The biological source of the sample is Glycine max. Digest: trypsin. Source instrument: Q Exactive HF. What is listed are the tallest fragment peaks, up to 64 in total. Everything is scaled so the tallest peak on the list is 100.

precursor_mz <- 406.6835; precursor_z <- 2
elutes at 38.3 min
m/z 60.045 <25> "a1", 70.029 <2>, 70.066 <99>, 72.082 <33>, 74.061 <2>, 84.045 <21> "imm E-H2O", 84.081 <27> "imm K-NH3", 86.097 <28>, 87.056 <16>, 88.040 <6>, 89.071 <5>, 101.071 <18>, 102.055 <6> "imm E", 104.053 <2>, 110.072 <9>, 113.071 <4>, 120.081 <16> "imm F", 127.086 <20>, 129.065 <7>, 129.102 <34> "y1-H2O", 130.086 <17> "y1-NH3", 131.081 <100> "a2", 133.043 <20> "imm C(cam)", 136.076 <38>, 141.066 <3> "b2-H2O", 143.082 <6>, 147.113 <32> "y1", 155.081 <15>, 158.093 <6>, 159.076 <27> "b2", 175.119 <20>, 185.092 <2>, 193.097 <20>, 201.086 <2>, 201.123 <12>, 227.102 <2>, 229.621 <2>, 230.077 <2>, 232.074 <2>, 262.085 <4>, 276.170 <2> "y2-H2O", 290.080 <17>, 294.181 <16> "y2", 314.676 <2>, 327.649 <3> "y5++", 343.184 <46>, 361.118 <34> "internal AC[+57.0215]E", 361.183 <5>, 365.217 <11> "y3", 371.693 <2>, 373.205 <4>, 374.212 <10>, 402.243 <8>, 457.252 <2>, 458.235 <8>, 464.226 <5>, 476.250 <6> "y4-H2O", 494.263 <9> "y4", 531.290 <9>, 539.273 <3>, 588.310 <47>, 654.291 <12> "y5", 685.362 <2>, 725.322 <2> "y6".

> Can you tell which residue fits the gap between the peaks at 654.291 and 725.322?
A gap of 71.031 fits alanine (A), residue mass 71.037.

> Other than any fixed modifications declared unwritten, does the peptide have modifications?
Yes. To report: carbamidomethylation on C3.

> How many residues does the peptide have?
7 residues.

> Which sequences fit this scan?
SAC[+57.0215]EAFK
Probability: 0.99
Further peaks fit a co-eluting peptide: AGPGENLR (2+), giving 129.07: b2, 175.12: y1, 402.24: y3, 531.29: y4, 588.31: y5, 685.36: y6